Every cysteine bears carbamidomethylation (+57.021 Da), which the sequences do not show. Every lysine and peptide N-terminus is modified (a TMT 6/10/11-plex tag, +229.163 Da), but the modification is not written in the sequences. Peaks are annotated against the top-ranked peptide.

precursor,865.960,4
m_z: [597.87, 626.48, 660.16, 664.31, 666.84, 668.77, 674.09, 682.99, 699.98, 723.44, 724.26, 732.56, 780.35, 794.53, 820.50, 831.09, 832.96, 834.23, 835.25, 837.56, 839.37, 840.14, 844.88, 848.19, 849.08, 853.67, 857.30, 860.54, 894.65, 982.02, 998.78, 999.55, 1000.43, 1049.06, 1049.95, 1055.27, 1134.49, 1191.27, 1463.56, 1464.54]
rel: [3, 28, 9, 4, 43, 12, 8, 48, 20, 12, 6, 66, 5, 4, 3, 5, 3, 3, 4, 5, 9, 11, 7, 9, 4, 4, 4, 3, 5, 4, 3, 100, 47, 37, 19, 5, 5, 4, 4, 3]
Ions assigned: 626.48 b9^2 | 664.31 b4 | 666.84 y16^3 | 682.99 b10^2 | 699.98 y17^3 | 723.44 y4 | 724.26 y4+i | 820.50 y5-H2O | 844.88 y13^2 | 894.65 y14^2 | 999.55 y16^2 | 1049.06 y17^2 | 1191.27 y20^2 | 1463.56 b11 | 1464.54 b11+i
Rank 1: YASICQQNGIVPIVEPEILPDGDHD[-18.0106]LK
How sure: 25%
Close rivals: YASICQQNGIVPIVEPEILPDGD[-18.0106]HDLK (5%)

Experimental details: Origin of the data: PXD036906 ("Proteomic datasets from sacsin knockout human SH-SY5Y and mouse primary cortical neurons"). The analysed material came from Mus musculus. The digesting enzyme was trypsin. These are CID spectra. Fragment masses are of low resolution, good to about 0.5 m/z.